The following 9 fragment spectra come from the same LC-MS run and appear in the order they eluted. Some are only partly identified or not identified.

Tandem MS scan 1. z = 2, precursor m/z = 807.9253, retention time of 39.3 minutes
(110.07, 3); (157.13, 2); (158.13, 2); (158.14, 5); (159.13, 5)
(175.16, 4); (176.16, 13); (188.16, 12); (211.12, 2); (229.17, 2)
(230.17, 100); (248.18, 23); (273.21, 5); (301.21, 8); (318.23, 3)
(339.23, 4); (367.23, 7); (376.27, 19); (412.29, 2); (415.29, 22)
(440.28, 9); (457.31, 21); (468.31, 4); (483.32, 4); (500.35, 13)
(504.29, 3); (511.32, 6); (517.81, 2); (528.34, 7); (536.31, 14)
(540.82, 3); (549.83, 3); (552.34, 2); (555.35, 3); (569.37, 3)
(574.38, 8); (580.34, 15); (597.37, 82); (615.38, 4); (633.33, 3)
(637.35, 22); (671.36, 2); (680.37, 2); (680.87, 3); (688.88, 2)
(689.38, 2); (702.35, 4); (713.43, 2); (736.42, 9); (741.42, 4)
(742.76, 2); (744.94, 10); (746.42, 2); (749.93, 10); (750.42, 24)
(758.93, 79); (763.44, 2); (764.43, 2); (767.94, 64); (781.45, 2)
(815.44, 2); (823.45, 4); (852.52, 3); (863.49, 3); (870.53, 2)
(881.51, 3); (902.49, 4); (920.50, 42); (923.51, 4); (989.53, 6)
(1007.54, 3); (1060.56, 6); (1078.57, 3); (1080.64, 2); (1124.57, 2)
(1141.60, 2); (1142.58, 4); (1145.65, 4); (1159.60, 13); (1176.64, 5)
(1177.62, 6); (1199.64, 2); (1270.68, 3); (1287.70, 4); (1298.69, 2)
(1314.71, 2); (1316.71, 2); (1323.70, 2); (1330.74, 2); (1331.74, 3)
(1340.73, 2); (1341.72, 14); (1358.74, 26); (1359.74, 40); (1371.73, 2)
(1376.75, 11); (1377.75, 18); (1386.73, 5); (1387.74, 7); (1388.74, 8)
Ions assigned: 230.17 is cleaved tag; 273.21 is a1; 301.21 is b1; 376.27 is y1; 440.28 is b2-NH3; 457.31 is b2; 500.35 is a3; 511.32 is b3-NH3; 528.34 is b3; 536.31 is y2; 597.37 is b4-H3PO4; 637.35 is y3; 736.42 is y4; 758.93 is parent-H3PO4++; 781.45 is b6-H3PO4; 823.45 is y5; 902.49 is y6-H2O; 920.50 is y6; 989.53 is y7-H3PO4; 1060.56 is y8-H3PO4; 1141.60 is b9-H3PO4
Peptide: (tmt)-ARAS(ph)PSVTC(cam)K(tmt), probability 0.99
Modified residues: a TMT 6/10/11-plex tag on the N-terminus, phosphorylation on S4, carbamidomethylation on C9 and a TMT 6/10/11-plex tag on K10
Precursor mass error: -0.4 ppm
Bonds covered: 9 of 9
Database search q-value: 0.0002
Source protein: Zinc finger protein 609 (ZNF609, O15014)

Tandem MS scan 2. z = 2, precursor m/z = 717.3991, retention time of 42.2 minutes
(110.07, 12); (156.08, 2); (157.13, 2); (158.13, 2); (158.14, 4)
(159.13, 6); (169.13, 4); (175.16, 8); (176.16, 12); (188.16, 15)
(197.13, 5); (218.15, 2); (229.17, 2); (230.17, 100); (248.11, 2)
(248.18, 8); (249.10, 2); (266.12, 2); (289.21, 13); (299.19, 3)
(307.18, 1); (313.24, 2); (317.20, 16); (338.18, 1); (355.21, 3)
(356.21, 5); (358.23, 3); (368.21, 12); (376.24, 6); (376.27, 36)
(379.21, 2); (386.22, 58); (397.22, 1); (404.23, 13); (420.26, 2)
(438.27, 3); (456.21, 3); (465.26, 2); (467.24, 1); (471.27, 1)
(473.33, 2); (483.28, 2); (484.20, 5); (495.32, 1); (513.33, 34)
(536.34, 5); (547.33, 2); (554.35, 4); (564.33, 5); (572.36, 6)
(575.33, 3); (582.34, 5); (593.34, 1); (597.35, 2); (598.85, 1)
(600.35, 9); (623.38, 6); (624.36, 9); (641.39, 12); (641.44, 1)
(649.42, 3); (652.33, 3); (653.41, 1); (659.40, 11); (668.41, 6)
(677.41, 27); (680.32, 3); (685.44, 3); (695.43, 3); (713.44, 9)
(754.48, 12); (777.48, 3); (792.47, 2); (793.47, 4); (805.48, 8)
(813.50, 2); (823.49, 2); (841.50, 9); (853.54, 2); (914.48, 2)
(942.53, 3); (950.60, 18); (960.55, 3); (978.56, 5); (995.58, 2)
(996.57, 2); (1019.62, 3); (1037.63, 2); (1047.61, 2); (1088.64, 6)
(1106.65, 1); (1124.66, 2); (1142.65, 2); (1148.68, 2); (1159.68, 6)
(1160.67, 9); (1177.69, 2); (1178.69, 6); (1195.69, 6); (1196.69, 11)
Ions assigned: 110.07 is imm(H); 230.17 is cleaved tag; 289.21 is a1; 317.20 is b1; 376.27 is y1; 379.21 is LQH internal; 386.22 is b2-H3PO4; 438.27 is PVLQ internal; 456.21 is a2; 483.28 is b3-H3PO4; 484.20 is b2; 495.32 is y2-H2O; 513.33 is y2; 575.33 is PVLQH internal; 582.34 is b4-H3PO4; 623.38 is y3-H2O; 624.36 is y3-NH3; 641.39 is y3; 652.33 is a4; 668.41 is parent-H3PO4++; 680.32 is b4; 695.43 is b5-H3PO4; 754.48 is y4; 823.49 is b6-H3PO4; 853.54 is y5; 950.60 is y6; 960.55 is b7-H3PO4; 1019.62 is y7-H3PO4
Peptide: (tmt)-SS(ph)PVLQHK(tmt), probability 0.95
Modified residues: a TMT 6/10/11-plex tag on the N-terminus, phosphorylation on S2 and a TMT 6/10/11-plex tag on K8
Precursor mass error: -0.6 ppm
Bonds covered: 7 of 7
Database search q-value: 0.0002
Source protein: Girdin (CCDC88A, Q3V6T2)

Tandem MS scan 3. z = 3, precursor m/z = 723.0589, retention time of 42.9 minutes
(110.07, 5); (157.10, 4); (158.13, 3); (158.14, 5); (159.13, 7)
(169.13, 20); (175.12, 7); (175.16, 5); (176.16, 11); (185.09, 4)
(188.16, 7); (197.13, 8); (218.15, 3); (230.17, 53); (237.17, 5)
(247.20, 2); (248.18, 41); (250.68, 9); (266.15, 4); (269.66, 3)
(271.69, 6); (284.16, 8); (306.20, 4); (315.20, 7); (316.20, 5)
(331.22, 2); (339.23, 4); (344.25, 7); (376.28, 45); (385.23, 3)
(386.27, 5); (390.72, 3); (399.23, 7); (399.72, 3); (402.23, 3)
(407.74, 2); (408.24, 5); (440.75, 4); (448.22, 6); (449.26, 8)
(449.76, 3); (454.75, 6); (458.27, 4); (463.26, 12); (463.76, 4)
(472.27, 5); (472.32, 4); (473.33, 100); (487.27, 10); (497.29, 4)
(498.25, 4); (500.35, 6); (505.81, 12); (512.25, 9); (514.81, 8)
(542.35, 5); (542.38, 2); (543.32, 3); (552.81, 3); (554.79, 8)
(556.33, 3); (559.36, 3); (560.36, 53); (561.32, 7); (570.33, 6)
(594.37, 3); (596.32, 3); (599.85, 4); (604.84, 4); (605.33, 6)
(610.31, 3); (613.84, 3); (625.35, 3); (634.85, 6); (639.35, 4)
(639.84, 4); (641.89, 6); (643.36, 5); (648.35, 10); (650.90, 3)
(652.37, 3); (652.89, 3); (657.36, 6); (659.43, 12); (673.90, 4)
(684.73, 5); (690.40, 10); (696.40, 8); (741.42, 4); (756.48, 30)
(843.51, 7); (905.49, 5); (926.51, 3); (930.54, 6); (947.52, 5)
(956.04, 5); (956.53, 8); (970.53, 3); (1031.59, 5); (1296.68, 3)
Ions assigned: 157.10 is SP-CO internal; 169.13 is PV-CO internal; 185.09 is SP internal; 197.13 is PV internal; 230.17 is cleaved tag; 237.17 is y2++; 266.15 is SPV-H2O internal; 271.69 is b2++; 284.16 is SPV internal; 306.20 is b3-H3PO4++; 376.28 is y1; 386.27 is b1; 399.23 is b5-H3PO4++; 448.22 is b5++; 463.26 is b6-H3PO4++; 473.33 is y2; 512.25 is b6++; 542.35 is y3-H2O; 560.36 is y3; 570.33 is b8-H3PO4++; 610.31 is b8-H2O++; 613.84 is b9-H3PO4++; 657.36 is b10-H3PO4++; 659.43 is y4; 690.40 is parent-H3PO4+++; 756.48 is y5; 843.51 is y6; 930.54 is y7; 1031.59 is y8
Peptide: (tmt)-RRS(ph)GEQITSSPVSPK(tmt), probability 0.99
Modified residues: a TMT 6/10/11-plex tag on the N-terminus, phosphorylation on S3 and a TMT 6/10/11-plex tag on K15
Precursor mass error: -0.7 ppm
Bonds covered: 12 of 14
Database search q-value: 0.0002
Source protein: Inositol hexakisphosphate and diphosphoinositol-pentakisphosphate kinase 2 (PPIP5K2, O43314)

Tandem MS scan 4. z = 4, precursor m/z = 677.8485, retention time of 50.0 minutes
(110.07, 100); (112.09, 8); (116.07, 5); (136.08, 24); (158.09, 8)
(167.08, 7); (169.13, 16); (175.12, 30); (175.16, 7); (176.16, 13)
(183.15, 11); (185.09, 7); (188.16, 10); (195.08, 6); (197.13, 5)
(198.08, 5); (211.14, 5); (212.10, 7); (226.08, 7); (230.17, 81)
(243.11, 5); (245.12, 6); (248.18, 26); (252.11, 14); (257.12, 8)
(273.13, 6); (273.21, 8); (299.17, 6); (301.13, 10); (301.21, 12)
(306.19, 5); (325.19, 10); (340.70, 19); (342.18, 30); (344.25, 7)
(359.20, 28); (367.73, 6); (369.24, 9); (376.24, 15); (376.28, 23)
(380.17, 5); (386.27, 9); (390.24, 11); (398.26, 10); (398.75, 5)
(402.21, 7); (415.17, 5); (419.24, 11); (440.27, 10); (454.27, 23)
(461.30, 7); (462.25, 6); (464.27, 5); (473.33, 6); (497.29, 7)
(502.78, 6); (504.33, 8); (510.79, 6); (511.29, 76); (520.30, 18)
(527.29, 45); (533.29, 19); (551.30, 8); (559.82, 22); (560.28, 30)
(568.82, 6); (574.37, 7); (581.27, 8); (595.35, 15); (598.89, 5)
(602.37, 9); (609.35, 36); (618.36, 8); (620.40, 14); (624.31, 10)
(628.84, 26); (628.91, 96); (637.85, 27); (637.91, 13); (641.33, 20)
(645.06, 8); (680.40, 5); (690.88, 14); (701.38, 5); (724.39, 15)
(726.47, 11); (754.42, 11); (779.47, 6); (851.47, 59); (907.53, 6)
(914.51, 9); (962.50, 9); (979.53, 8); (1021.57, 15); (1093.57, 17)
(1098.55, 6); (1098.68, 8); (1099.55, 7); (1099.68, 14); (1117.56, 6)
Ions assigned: 110.07 is imm(H); 112.09 is imm(R-NH3); 136.08 is imm(Y); 158.09 is y1-NH3; 167.08 is PS-H2O internal; 169.13 is PV-CO internal; 175.12 is y1; 183.15 is PL-CO internal; 185.09 is PS internal; 197.13 is PV internal; 211.14 is PL internal; 212.10 is NP internal; 230.17 is cleaved tag; 243.11 is QN internal; 245.12 is y2-NH3; 252.11 is HN internal; 273.13 is YH-CO internal; 301.13 is YH internal; 306.19 is b4++; 325.19 is PLN internal; 340.70 is b5-H3PO4++; 342.18 is y3-NH3; 359.20 is y3; 380.17 is HNQ internal; 386.27 is b1; 390.24 is b6-H3PO4++; 415.17 is YHN internal; 454.27 is b7-H3PO4++; 511.29 is b8-H3PO4++; 527.29 is y5; 559.82 is b9-H3PO4++; 560.28 is b8++; 609.35 is b10-H3PO4++; 624.31 is y6-NH3; 641.33 is y6; 680.40 is b5-H3PO4; 690.88 is b11-H3PO4++; 754.42 is y7; 779.47 is b6-H3PO4; 851.47 is y8; 907.53 is b7-H3PO4; 962.50 is y9-NH3; 979.53 is y9; 1021.57 is b8-H3PO4; 1093.57 is y10
Peptide: (tmt)-RPAGS(ph)VQNPVYHNQPLNPAPSR, probability 0.99
Modified residues: a TMT 6/10/11-plex tag on the N-terminus and phosphorylation on S5
Precursor mass error: +3.8 ppm
Bonds covered: 11 of 21
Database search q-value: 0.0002
Source protein: Epidermal growth factor receptor (EGFR, P00533)

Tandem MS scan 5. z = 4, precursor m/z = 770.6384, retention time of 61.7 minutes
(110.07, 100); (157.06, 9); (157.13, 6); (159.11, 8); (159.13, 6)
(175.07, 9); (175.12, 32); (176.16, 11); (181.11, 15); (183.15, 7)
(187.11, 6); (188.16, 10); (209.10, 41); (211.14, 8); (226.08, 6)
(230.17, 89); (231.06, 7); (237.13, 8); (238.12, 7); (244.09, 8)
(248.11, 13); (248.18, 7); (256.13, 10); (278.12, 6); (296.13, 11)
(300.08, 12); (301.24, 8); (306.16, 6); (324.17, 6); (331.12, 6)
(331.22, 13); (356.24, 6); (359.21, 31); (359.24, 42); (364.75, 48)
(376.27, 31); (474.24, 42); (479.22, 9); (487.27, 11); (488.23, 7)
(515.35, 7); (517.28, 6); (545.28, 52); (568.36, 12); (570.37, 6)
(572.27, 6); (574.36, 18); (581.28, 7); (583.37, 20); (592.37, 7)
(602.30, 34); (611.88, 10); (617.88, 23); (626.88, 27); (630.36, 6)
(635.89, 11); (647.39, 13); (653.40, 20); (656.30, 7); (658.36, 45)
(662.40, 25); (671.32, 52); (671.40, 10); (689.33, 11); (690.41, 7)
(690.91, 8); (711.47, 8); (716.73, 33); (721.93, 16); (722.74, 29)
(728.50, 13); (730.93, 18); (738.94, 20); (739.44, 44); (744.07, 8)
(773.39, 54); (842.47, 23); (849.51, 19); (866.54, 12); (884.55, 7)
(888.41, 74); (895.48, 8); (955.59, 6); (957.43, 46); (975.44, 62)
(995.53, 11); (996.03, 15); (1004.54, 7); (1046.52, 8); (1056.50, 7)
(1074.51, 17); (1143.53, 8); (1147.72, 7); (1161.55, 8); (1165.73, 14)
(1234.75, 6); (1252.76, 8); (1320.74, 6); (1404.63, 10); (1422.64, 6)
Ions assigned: 110.07 is imm(H); 157.06 is SS-H2O internal; 159.11 is SV-CO internal; 175.07 is SS internal; 181.11 is HA-CO internal; 183.15 is PL-CO internal; 187.11 is SV internal; 209.10 is HA internal; 211.14 is PL internal; 230.17 is cleaved tag; 231.06 is DD internal; 237.13 is VH internal; 238.12 is ASP-H2O internal; 256.13 is ASP internal; 278.12 is HAS-H2O internal; 296.13 is HAS internal; 306.16 is SVH-H2O internal; 324.17 is SVH internal; 331.22 is a1; 356.24 is y4-NH3++; 359.21 is b1; 364.75 is y4++; 376.27 is y1; 474.24 is b2; 515.35 is y2-NH3; 517.28 is a3; 545.28 is b3; 583.37 is y9-H3PO4++; 626.88 is y10-H3PO4++; 630.36 is a4; 658.36 is b4; 662.40 is y11-H3PO4++; 711.47 is y4-NH3; 728.50 is y4; 730.93 is y12-H3PO4++; 773.39 is b5; 884.55 is y6-H3PO4; 888.41 is b6; 955.59 is y7-H3PO4; 975.44 is b7; 1046.52 is a8; 1056.50 is b8-H2O; 1074.51 is b8; 1143.53 is b9-H2O; 1161.55 is b9; 1165.73 is y9-H3PO4; 1252.76 is y10-H3PO4; 1404.63 is b12-H2O; 1422.64 is b12
Peptide: (tmt)-EDALDDSVSSSSVHASPLASS(ph)PVRK(tmt), probability 0.75; (tmt)-EDALDDSVSSSSVHASPLAS(ph)SPVRK(tmt), probability 0.15; (tmt)-EDALDDSVSSSSVHAS(ph)PLASSPVRK(tmt), probability 0.10
The doubt is over which residue is modified.

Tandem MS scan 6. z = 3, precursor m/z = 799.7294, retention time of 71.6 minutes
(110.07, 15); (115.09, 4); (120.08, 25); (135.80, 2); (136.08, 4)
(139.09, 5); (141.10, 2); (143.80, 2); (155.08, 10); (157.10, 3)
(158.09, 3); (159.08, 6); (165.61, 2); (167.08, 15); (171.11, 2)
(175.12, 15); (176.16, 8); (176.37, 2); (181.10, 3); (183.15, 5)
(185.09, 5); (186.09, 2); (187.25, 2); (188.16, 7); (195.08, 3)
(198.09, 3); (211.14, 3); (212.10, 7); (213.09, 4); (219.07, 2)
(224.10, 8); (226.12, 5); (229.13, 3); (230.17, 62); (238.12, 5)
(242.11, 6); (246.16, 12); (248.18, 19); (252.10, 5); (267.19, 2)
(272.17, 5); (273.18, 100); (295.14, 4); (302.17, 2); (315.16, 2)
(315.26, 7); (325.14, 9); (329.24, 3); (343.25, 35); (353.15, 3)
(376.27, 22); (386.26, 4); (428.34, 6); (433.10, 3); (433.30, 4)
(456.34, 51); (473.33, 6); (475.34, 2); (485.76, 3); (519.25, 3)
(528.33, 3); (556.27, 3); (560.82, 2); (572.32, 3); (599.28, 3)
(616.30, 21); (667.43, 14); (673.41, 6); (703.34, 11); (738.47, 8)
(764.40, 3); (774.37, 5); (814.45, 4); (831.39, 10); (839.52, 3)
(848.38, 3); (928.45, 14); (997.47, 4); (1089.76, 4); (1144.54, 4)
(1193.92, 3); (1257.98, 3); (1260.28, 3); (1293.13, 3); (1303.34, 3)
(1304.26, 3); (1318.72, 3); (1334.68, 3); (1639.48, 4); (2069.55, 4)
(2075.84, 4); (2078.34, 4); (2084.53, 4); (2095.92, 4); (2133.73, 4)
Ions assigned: 120.08 is imm(F); 158.09 is y1-NH3; 175.12 is y1; 224.10 is SPG-H2O internal; 226.12 is PGA internal; 229.13 is y2-NH3; 230.17 is cleaved tag; 242.11 is SPG internal; 246.16 is y2; 315.26 is a1; 343.25 is b1; 428.34 is a2; 456.34 is b2; 519.25 is y5; 599.28 is y6-NH3; 616.30 is y6; 667.43 is b4; 703.34 is y7; 738.47 is b5; 774.37 is y8; 831.39 is y9; 839.52 is b6; 928.45 is y10; 997.47 is y11-H3PO4; 1144.54 is y12-H3PO4
Peptide: (tmt)-LIPNATGTGTFS(ph)PGASPGSEAR, probability 0.95
Modified residues: a TMT 6/10/11-plex tag on the N-terminus and phosphorylation on S12
Precursor mass error: +3.7 ppm
Bonds covered: 13 of 21
Source protein: Serine/threonine-protein kinase N1 (PKN1, Q16512)

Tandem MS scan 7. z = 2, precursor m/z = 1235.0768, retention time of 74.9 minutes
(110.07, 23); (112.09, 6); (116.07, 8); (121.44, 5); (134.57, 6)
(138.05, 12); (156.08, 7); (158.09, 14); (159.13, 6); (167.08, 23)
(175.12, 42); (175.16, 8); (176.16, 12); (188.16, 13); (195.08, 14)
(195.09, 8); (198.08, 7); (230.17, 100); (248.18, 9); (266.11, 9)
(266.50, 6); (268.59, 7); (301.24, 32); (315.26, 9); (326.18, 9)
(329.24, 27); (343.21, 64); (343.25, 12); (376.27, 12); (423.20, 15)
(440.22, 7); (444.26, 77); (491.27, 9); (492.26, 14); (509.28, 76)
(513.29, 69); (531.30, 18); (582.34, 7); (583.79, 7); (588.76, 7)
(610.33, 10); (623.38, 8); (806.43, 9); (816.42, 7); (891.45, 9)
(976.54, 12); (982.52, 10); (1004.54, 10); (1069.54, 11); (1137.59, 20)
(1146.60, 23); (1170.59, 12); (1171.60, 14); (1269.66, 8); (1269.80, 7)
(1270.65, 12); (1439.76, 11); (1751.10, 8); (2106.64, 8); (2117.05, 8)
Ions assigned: 110.07 is imm(H); 112.09 is imm(R-NH3); 158.09 is y1-NH3; 175.12 is y1; 195.09 is HG internal; 230.17 is cleaved tag; 301.24 is a1; 326.18 is y3-NH3; 329.24 is b1; 343.21 is y3; 444.26 is b2; 509.28 is y5-H3PO4; 513.29 is b3-H2O; 531.30 is b3; 891.45 is b7-H3PO4; 982.52 is y9-H3PO4; 1004.54 is b8-H3PO4; 1069.54 is y10-H3PO4; 1170.59 is y11-H3PO4; 1171.60 is y11-H3PO4 isotope; 1269.66 is y12-H3PO4; 1439.76 is y14-H3PO4
Peptide: (tmt)-VDSPS(ph)HGLVTSSLC(cam)IPS(ph)PAR, probability 0.55; (tmt)-VDS(ph)PSHGLVTSSLC(cam)IPS(ph)PAR, probability 0.45
The doubt is over which residue is modified.
Source protein: Death domain-associated protein 6 (DAXX, Q9UER7)

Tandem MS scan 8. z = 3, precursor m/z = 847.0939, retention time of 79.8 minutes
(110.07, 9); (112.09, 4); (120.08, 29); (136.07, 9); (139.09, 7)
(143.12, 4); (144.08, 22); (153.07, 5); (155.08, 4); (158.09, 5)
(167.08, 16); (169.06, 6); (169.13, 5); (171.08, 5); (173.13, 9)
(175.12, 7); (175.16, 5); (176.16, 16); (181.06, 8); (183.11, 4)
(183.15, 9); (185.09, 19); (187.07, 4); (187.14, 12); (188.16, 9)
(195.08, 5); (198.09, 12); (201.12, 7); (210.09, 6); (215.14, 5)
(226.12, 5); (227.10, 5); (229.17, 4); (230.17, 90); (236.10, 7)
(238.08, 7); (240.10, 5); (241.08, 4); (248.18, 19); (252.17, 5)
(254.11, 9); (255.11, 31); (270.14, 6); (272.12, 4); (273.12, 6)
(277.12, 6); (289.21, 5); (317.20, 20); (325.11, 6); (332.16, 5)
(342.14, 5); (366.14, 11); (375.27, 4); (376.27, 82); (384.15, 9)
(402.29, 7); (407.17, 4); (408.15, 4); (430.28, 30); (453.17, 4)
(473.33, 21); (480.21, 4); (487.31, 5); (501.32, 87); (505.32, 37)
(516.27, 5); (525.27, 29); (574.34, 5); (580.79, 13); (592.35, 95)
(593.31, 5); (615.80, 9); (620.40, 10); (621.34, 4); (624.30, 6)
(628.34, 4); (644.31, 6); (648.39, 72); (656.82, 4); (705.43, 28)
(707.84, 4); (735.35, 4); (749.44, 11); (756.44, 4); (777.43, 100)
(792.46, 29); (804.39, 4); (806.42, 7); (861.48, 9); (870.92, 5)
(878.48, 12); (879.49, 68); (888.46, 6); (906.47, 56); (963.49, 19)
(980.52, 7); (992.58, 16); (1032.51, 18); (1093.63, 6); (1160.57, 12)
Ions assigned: 120.08 is imm(F); 169.06 is EG-H2O internal; 173.13 is IS-CO internal; 183.11 is IS-H2O internal; 187.07 is EG internal; 187.14 is TI-CO internal; 201.12 is IS internal; 215.14 is TI internal; 230.17 is cleaved tag; 277.12 is FE internal; 289.21 is a1; 317.20 is b1; 376.27 is y1; 402.29 is a2; 430.28 is b2; 473.33 is a3; 487.31 is y2-H2O; 501.32 is b3; 505.32 is y2; 574.34 is y3-H2O; 592.35 is y3; 620.40 is a4; 648.39 is b4; 705.43 is y4; 749.44 is a5; 777.43 is b5; 792.46 is y5; 861.48 is y6-H2O; 878.48 is a6; 879.49 is y6; 888.46 is b6-H2O; 906.47 is b6; 963.49 is b7; 992.58 is y7; 1032.51 is b8-H3PO4; 1093.63 is y8; 1160.57 is b9-H3PO4
Peptide: (tmt)-SLAFEEGS(ph)QSTTISSLSEK(tmt), probability 0.98
Modified residues: a TMT 6/10/11-plex tag on the N-terminus, phosphorylation on S8 and a TMT 6/10/11-plex tag on K19
Precursor mass error: +3.6 ppm
Bonds covered: 15 of 18
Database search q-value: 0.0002
Source protein: Serine-protein kinase ATM (ATM, Q13315)

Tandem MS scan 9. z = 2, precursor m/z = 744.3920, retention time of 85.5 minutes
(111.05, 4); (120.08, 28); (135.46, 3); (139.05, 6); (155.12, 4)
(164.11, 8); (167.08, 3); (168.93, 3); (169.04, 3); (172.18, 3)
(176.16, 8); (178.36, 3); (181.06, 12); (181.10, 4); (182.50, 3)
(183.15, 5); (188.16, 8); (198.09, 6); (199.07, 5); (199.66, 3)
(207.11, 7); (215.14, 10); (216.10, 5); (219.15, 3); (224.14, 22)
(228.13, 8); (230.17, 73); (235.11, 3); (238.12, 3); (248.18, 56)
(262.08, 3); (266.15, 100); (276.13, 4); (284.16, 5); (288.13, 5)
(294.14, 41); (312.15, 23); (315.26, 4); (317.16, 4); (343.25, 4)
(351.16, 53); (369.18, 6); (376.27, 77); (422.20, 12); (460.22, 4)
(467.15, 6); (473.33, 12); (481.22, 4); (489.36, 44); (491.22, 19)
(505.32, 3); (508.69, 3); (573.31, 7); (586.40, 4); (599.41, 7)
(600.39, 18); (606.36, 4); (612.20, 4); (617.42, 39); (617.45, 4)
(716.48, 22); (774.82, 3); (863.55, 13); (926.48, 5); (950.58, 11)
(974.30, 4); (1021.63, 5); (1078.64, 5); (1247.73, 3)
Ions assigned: 120.08 is imm(F); 198.09 is GAS-H2O internal; 199.07 is b2-H3PO4; 216.10 is GAS internal; 230.17 is cleaved tag; 312.15 is b3-H3PO4; 369.18 is b4-H3PO4; 376.27 is y1; 467.15 is b4; 489.36 is y2; 599.41 is y3-H2O; 600.39 is y3-NH3; 617.42 is y3; 716.48 is y4; 863.55 is y5; 950.58 is y6; 1021.63 is y7; 1078.64 is y8
Peptide: (ac)-SS(ph)LGASFVQIK(tmt), probability 0.70; (ac)-S(ph)SLGASFVQIK(tmt), probability 0.25
The doubt is over which residue is modified.
Source protein: Mitogen-activated protein kinase kinase kinase 20 (MAP3K20, Q9NYL2)

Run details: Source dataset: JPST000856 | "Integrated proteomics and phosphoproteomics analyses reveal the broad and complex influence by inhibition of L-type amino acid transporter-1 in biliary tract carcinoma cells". Sample source (organism): Homo sapiens. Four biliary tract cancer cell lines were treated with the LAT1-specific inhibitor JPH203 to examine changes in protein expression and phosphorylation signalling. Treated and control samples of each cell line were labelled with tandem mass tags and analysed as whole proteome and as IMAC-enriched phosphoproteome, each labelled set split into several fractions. The sample: strain: KKU-100; material: biliary tract cancer cells; extract: IMAC phosphopeptide enrichment. Protein cleavage by trypsin. The mass spectrometer used for acquisition was Q Exactive.